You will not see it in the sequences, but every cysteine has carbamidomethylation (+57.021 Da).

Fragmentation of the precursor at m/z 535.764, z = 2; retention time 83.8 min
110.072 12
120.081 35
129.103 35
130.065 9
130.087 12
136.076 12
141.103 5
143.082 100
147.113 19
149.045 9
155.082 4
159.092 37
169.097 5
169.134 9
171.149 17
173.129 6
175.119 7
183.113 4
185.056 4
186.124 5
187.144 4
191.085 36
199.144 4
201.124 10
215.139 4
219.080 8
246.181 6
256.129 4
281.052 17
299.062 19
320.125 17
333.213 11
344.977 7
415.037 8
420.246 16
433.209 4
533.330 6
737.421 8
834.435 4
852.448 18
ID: SMDGFLSSVK
Posterior probability: 0.99
PTMs: none
Monoisotopic mass: 1069.5114 Da
Bond coverage: 7 of 9
Organism: Mus musculus
Measured neutral mass: 1069.513 Da
Residues the ladder does not order: S1-M2, G4-F5
Peaks accounted for: F immonium = 120.08; y1-H2O = 129.10; y1-NH3 = 130.09; y1 = 147.11; a2 = 191.09; b2 = 219.08; y2 = 246.18; internal DGF = 320.13; y3 = 333.21; y4 = 420.25; internal DGFL = 433.21; y5 = 533.33; y7 = 737.42; y8-H2O = 834.44; y8 = 852.45

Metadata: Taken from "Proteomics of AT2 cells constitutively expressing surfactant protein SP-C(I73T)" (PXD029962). The sample originates from Mus musculus. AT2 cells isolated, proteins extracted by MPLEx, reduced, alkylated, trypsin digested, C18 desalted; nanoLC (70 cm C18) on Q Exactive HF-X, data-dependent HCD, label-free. Protein digestion was performed with trypsin. The peptide ions were fragmented by HCD.